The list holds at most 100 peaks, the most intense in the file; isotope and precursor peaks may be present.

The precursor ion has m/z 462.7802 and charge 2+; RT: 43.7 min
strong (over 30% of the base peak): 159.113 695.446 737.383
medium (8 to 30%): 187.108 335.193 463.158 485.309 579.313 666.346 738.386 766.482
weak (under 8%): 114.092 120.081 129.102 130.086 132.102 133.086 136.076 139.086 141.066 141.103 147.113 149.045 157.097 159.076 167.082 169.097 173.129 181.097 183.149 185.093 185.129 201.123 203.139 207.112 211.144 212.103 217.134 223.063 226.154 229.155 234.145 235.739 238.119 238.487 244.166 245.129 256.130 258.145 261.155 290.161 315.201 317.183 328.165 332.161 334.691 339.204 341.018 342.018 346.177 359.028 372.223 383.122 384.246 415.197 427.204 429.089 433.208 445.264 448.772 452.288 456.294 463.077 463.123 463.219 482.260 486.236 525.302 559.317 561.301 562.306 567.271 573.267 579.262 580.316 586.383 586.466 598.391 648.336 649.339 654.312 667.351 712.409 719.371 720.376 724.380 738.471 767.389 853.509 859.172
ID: ASAPILGAPK - almost certain, 99%
PTMs: none | Formula: C42H73N11O12 | Monoisotopic mass: 923.5440 Da | Error: +2.0 ppm | Bond coverage: 9 of 9 | Species: Homo sapiens | Observed mass: 923.546 Da | Stretches of unproven order: none
Fragment matches: 147.11 [y1+], 244.17 [y2+], 315.20 [y3+], 372.22 [y4+], 485.31 [y5+], 598.39 [y6+], 695.45 [y7+], 766.48 [y8+], 853.51 [y9+], 159.08 [b2+], 129.10 [y1-H2O+], 130.09 [y1-NH3+], 226.15 [y2-H2O+], 141.07 [b2-H2O+], 212.10 [b3-H2O+]
Probably co-isolated: SVASPFTSK, 2+, precursor 462.25. Ions: 187.11 [b2+], 234.15 [y2+], 258.15 [b3+], 335.19 [y3+], 482.26 [y4+], 579.31 [y5+], 666.35 [y6+], 737.38 [y7+]

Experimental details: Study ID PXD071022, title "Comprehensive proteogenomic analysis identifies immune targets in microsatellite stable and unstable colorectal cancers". Material from Homo sapiens was analysed. Sample details: material: primary tumor tissue (colon); clinical group: gastrointestinal stromal tumor; extract: HLA class I peptides (W6/32 immunoprecipitation). No digest: the peptides were measured without adding a protease. Recorded on Orbitrap Ascend.